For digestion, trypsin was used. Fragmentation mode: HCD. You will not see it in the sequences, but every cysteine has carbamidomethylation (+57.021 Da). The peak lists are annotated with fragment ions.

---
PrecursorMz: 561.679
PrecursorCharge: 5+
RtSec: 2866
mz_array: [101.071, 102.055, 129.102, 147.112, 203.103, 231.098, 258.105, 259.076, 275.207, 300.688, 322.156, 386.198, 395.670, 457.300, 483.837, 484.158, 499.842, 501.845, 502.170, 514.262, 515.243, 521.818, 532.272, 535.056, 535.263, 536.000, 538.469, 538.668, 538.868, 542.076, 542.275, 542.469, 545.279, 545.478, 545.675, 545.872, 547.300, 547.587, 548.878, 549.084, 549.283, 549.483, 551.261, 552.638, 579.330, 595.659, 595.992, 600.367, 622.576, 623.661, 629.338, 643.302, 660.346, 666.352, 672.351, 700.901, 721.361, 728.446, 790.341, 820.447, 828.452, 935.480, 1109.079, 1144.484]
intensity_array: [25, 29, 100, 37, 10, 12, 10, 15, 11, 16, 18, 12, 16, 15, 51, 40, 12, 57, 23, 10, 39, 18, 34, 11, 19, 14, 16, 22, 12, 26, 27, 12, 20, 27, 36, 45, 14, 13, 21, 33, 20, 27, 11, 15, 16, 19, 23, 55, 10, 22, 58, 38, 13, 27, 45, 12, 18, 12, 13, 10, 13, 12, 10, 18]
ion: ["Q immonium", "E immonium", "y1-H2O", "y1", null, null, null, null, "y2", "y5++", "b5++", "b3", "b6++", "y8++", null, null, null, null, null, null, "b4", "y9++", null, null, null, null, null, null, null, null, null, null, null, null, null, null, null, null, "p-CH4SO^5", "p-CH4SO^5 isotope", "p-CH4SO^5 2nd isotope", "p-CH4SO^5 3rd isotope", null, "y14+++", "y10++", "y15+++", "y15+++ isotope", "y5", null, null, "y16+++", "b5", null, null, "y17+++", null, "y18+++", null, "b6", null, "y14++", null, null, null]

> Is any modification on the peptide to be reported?
Yes. Modification list: oxidation on M6.

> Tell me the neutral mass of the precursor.
2803.359 Da, the result of (m/z minus 1.00728) times 5.

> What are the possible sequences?
KQEEQM[Oxidation]ETEQQNKDEGKKPEVKK (99%)

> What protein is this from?
PC4 and SFRS1-interacting protein (PSIP1, O75475), residues 317 to 339.

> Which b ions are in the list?
b3, b4, b5 and b6.

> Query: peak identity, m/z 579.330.
m/z 579.330 represents y10++, namely the last 10 residues (DEGKKPEVKK), charge 2+.